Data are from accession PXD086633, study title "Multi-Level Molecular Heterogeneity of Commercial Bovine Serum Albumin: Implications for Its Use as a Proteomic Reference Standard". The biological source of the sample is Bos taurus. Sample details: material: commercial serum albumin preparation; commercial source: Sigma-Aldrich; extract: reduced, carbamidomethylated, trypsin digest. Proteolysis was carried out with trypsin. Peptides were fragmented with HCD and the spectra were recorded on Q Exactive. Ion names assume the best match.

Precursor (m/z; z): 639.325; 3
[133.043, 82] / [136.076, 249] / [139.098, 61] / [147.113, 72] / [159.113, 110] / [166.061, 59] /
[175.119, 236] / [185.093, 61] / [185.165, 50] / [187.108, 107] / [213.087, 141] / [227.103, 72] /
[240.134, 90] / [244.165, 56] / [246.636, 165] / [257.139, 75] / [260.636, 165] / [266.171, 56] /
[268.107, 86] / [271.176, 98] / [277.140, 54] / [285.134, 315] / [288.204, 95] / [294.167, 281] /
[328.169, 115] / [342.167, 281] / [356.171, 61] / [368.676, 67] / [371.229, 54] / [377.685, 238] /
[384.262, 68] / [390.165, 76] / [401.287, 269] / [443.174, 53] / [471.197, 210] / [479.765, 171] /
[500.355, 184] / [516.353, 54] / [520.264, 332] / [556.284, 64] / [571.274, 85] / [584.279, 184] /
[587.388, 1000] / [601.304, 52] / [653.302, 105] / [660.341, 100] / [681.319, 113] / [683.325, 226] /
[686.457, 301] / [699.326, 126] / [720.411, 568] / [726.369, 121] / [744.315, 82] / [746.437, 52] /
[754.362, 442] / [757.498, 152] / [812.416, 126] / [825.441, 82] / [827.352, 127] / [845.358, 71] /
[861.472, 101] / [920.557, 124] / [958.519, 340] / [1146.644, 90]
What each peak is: 147.113 y1 +K, 516.353 y4 +KQI, 746.437 y6 +TE, 861.472 y7 +D, 958.519 y8 +P, 479.765 y8(2+), 285.134 b2 +FH, 356.171 b3 +A, 471.197 b4 +D, 584.279 b5 +I, 744.315 b6 +C(+57.02), 845.358 b7 +T, 371.229 y3-NH3, 827.352 b7-H2O, 257.139 a2, 556.284 a5, 133.043 C(cam) immonium
Possible identities:
1. FHADIC(+57.02)TLPDTEKQIK: very high
Elemental formula: C84H134N22O27S; Monoisotopic mass: 1914.9509 Da; Matched intensity: 21%; Bond coverage: 11 of 15; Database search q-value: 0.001; Taxon: Bos taurus; Neutral mass: 1914.953 Da; Residues the ladder does not order: F1-H2, T11-E12, K13-I15